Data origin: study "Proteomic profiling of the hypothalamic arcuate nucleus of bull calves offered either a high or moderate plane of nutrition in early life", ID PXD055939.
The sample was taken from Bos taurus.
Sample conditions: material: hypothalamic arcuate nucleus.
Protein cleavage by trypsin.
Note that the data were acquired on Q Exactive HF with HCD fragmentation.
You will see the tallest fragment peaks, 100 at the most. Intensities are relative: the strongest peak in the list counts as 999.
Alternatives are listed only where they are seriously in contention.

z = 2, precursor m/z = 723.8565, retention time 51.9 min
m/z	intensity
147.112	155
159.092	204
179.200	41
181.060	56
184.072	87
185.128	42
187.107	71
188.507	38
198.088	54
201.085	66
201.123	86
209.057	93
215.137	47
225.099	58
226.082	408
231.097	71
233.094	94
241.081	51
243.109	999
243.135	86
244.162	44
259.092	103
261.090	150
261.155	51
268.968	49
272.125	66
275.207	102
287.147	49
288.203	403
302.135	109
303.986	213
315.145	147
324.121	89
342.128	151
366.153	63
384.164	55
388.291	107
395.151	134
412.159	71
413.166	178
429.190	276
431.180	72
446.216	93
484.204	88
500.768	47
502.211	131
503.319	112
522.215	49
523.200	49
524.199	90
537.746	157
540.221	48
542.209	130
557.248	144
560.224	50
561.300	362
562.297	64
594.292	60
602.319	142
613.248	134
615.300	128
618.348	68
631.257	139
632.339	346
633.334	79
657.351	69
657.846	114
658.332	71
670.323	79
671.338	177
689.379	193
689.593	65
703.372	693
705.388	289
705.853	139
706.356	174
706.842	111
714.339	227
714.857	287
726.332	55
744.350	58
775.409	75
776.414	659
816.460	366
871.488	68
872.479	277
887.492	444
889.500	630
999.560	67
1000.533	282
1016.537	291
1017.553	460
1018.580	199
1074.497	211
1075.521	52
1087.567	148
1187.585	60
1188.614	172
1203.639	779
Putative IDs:
1) EETAEALAAGTDIR	high
Modifications: none | Calculated monoisotopic mass: 1445.6998 Da | Organism: Bos taurus | Measured neutral mass: 1445.698 Da
Fragment assignments:
703.372,y7
887.492,y9
288.203,y2
816.460,y8
561.300,y5
632.339,y6
1016.537,y10
714.857,precursor-H2O++
413.166,b4-H2O
1188.614,y12
342.128,b3-H2O
1087.567,y11
631.257,b6
613.248,b6-H2O
542.209,b5-H2O
615.300,y6-NH3
302.135,int ETA
259.092,b2
431.180,b4
231.097,a2
272.125,int AEA
744.350,b7
726.332,b7-H2O
241.081,b2-H2O
560.224,b5